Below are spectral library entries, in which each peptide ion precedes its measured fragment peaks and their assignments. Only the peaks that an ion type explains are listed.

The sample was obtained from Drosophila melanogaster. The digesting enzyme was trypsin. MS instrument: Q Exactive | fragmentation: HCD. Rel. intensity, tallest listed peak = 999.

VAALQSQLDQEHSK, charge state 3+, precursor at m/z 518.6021
129.102	999 "y1-H2O"
143.118	514 "a2"
171.112	436 "b2"
101.071	429 "Imm-Q"
147.113	380 "y1"
130.086	304 "y1-NH3"
242.149	299 "b3"
110.071	266 "Imm-H"
1071.507	215 "y9"
743.328	188 "y6"
102.055	186 "Imm-E"
856.414	160 "y7"
234.145	155 "y2"
371.201	134 "y3"
591.777	101 "y10-NH3 2+"
628.305	95 "y5"
591.280	94 "y10-H2O 2+"
Confidence in the match: very high

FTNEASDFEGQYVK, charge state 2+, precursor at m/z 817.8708
120.081	999 "Imm-F"
1072.493	430 "y9"
221.128	341 "a2"
244.092	340 "int. NE"
1143.531	333 "y10"
594.323	324 "y5"
216.098	310 "int. TN"
409.244	239 "y3"
870.435	229 "y7"
147.113	216 "y1"
315.129	215 "int. NEA"
249.123	186 "b2"
226.082	184 "int. NE-H2O"
231.113	170 "b2-H2O"
345.152	163 "b3-H2O"
723.366	157 "y6"
985.461	152 "y8"
136.076	132 "Imm-Y"
297.119	131 "int. NEA-H2O"
129.102	131 "y1-H2O"
246.181	105 "y2"
186.089	101 "int. GQ"
130.086	99 "y1-NH3"
1272.575	95 "y11"
363.167	93 "b3"
1386.615	88 "y12"
349.149	87 "int. GQY"
492.207	87 "b4"
102.055	48 "Imm-E"
416.175	47 "int. TNEA"
277.118	45 "int. FE"
537.302	45 "y4"
464.215	43 "a4"
198.087	39 "int. TN-H2O"
475.178	38 "b4-NH3"
346.142	37 "b3-NH3"
462.198	36 "int. FEGQ"
479.178	34 "int. SDFE"
1126.508	33 "y10-NH3"
101.071	31 "Imm-Q"
Confidence in the match: very high

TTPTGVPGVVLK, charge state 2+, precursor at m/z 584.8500
612.406	999 "y6"
129.102	422 "y1-H2O"
130.086	380 "y1-NH3"
869.543	361 "y9"
768.496	342 "y8"
175.107	325 "a2"
483.801	288 "y10 2+"
171.112	264 "int. TP-CO"
199.107	249 "int. TP"
353.217	236 "int. VPGV"
147.112	214 "y1"
355.197	210 "int. PTGV"
966.593	196 "y10"
256.129	192 "int. PTG"
203.102	184 "b2"
260.196	157 "y2"
254.149	150 "int. GVP"
157.097	144 "int. GV"
466.300	134 "int. PGVVL"
359.264	127 "y3"
238.118	124 "int. PTG-H2O"
159.076	56 "int. TG"
155.081	46 "int. PG"
711.476	45 "y7"
181.097	39 "int. TP-H2O"
258.144	33 "int. TGV"
242.185	29 "y2-H2O"
185.091	24 "b2-H2O"
Confidence in the match: very high